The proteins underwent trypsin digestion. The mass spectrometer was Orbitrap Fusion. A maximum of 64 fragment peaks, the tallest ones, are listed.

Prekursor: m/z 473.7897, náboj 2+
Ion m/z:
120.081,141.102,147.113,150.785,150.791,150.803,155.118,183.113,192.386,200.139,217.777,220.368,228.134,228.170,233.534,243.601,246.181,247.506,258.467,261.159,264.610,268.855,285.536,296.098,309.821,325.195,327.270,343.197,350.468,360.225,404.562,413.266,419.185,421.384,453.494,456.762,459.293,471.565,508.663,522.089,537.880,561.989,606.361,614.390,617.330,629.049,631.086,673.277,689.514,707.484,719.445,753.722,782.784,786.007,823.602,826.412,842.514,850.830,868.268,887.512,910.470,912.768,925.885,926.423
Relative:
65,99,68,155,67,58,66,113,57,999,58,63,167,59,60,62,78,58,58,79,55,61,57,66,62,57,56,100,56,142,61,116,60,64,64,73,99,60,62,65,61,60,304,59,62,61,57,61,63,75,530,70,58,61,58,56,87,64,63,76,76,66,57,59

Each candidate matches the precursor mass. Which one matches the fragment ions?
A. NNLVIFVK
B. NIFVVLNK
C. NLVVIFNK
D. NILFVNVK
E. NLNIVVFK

Option D. b and y ions matched in the spectrum: 2 for A, 5 for B, 5 for C, 7 for D and 4 for E.

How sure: 99%
Interpreted peaks:
147.113: y1+
246.181: y2+
360.225: y3+
459.293: y4+
606.361: y5+
719.445: y6+
228.134: b2+
228.170: y2-H2O+
343.197: y3-NH3+
200.139: a2+
261.159: int(LF)
120.081: imm F